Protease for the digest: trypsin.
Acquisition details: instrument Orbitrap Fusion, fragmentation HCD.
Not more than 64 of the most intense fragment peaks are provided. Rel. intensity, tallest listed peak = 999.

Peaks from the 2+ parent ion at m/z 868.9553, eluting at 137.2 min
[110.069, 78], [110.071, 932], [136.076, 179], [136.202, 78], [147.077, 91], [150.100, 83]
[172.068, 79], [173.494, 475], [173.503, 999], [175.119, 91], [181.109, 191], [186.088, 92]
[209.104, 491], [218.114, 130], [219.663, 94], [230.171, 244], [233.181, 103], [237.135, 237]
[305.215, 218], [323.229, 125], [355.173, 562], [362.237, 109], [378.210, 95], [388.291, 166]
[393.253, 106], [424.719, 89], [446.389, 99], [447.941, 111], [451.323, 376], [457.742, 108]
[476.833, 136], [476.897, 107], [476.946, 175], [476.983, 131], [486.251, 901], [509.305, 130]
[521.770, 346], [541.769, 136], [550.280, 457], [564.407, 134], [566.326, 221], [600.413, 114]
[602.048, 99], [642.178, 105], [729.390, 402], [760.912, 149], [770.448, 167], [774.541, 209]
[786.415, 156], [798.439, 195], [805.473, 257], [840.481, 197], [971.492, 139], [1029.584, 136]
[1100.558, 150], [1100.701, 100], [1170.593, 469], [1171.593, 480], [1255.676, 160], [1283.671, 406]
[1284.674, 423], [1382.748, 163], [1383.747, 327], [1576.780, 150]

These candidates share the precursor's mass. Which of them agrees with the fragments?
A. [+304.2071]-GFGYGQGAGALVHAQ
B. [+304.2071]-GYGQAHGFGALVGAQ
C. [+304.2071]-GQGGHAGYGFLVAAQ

A, sequence [+304.2071]-GFGYGQGAGALVHAQ. Compare the matched b and y ions: 13 for A, 3 for B and 3 for C.

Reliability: 0.99
Identified fragments: immonium H = 110.071 | immonium Y = 136.076 | y1 = 147.077 | int GAG = 186.088 | y2 = 218.114 | intact tag = 305.215 | y3 = 355.173 | b1 = 362.237 | b2 = 509.305 | b3 = 566.326 | b4 = 729.390 | b5 = 786.415 | b7 = 971.492 | b10 = 1170.593 | y12 = 1171.593 | a11 = 1255.676 | b11 = 1283.671 | b11 isotope = 1284.674 | b12 = 1382.748